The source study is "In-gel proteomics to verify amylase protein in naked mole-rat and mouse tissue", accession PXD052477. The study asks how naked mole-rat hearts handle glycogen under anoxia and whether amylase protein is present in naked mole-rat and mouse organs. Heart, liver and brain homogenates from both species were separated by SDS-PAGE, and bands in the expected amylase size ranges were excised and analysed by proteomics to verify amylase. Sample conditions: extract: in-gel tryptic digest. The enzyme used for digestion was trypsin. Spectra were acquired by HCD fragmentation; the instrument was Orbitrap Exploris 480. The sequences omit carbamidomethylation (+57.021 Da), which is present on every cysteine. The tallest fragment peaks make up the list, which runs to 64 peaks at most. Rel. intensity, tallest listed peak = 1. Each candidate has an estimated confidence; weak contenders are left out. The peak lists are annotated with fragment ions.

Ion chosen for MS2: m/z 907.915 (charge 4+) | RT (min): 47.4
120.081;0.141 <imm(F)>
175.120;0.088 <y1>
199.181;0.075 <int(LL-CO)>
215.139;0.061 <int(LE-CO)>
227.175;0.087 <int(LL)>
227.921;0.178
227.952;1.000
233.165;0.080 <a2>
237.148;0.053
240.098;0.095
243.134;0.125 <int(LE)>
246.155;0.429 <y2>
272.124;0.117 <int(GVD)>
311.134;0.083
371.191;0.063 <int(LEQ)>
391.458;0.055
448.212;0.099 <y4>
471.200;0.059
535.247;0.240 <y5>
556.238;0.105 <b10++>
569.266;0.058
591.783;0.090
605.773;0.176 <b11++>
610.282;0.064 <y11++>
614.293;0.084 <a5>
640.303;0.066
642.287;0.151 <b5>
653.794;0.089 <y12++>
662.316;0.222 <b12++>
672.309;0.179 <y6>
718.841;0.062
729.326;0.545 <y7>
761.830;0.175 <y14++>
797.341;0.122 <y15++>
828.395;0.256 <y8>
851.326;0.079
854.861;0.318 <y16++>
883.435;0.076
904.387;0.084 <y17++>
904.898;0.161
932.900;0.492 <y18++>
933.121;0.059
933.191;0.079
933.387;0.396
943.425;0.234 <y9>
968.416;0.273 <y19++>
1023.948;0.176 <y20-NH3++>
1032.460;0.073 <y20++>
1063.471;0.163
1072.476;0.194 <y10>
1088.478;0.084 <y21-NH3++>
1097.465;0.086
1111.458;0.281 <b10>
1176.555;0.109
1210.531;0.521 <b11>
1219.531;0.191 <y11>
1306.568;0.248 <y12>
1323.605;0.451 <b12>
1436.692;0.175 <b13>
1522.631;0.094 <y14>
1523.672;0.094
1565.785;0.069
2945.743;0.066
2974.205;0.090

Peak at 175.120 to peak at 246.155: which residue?
The gap equals 71.035 and corresponds to alanine (A), which has a residue mass of 71.037.

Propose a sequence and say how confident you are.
{"FLDEHPGGEEVLLEQAGVDASESFEDVGHSSDAR": "confident, 99%"}

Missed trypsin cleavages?
No, none.

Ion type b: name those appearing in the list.
b5, b10, b11, b12 and b13.

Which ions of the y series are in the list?
y1, y2, y4, y5, y6, y7, y8, y9, y10, y11, y12, y14, y15, y16, y17, y18, y19 and y20.

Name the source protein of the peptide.
Cytochrome b5 type B (LOC101712938, A0A0A7HV40, Heterocephalus glaber), residues 51 to 84 (shared; other genes: 1).